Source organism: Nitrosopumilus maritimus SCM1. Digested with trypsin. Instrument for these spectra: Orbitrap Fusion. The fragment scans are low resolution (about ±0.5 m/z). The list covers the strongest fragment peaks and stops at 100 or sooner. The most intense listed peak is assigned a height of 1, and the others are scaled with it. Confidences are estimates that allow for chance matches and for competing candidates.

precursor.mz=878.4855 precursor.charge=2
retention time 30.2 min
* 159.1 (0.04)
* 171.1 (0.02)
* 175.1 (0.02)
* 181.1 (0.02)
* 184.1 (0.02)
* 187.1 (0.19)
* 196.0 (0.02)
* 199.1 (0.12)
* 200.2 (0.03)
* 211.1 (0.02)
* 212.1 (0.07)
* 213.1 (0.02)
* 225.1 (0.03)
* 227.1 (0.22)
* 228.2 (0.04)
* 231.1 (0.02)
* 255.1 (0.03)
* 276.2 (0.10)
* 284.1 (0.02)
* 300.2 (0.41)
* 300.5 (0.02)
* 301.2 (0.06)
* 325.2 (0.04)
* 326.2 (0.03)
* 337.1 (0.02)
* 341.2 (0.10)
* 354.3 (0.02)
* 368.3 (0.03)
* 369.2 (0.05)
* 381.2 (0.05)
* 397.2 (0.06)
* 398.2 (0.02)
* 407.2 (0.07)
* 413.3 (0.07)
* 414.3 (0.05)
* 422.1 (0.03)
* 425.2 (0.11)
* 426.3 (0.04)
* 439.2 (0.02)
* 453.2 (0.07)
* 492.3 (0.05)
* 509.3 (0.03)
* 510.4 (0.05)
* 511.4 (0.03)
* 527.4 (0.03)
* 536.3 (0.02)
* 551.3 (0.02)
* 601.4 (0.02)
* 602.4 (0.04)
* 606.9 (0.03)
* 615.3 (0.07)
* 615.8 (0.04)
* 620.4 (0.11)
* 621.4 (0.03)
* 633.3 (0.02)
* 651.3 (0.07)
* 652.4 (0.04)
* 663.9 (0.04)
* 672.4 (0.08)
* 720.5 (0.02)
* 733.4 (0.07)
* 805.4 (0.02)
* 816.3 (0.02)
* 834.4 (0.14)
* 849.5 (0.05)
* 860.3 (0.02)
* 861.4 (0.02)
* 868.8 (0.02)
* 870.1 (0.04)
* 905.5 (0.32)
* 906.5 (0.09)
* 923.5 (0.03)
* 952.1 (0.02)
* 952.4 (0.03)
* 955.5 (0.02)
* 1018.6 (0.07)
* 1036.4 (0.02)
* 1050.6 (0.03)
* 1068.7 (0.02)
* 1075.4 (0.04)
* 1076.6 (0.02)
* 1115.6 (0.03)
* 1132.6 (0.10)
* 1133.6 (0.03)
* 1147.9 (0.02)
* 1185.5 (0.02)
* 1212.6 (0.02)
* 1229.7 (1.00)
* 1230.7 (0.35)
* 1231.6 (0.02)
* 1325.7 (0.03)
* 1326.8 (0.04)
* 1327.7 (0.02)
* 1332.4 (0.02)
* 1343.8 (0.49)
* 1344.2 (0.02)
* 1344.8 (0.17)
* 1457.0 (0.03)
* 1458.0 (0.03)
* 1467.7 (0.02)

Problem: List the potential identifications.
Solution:
1. SVLINPNIATIQTDTR: confident, 99%

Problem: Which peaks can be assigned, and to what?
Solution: y1 at 175.1, y2 at 276.2, y4 at 492.3, y5 at 620.4, y6 at 733.4, y7 at 834.4, y8 at 905.5, y8(2+) at 453.2, y9 at 1018.6, y10 at 1132.6, y11 at 1229.7, y12 at 1343.8, y12(2+) at 672.4, b2 at 187.1, b3 at 300.2, b4 at 413.3, b5 at 527.4, y5-H2O at 602.4, y10-NH3 at 1115.6, y12-H2O at 1325.7, b5-H2O at 509.3, b5-NH3 at 510.4, b7-H2O at 720.5, a2 at 159.1, y5 13C at 621.4, y8 13C at 906.5, y10 13C at 1133.6, y11 13C at 1230.7